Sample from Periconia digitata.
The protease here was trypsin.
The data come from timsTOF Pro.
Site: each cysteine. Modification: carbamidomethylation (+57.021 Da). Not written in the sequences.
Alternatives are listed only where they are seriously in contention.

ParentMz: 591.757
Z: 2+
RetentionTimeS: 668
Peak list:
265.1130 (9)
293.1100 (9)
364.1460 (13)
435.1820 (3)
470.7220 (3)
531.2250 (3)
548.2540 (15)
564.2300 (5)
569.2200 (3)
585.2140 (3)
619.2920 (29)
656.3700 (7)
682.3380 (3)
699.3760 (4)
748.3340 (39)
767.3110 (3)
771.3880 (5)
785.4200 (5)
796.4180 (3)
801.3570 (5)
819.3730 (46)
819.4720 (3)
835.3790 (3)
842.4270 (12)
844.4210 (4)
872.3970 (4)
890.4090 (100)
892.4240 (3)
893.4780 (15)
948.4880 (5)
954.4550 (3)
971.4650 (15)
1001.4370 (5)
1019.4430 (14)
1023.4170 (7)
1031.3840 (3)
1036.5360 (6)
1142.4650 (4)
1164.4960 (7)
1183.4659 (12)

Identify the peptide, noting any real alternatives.
YEAAEAMNQR
Estimated confidence: confident

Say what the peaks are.
- 265.1130: a2
- 293.1100: b2
- 364.1460: b3
- 435.1820: b4
- 531.2250: y4-NH3
- 548.2540: y4
- 564.2300: b5
- 619.2920: y5
- 748.3340: y6
- 801.3570: y7-H2O
- 819.3730: y7
- 872.3970: y8-H2O
- 890.4090: y8
- 1001.4370: y9-H2O
- 1019.4430: y9

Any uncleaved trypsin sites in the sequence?
No missed cleavages.

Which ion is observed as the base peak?
Identity of m/z 890.4090: y8 - the last 8 residues (AAEAMNQR), charge 1+.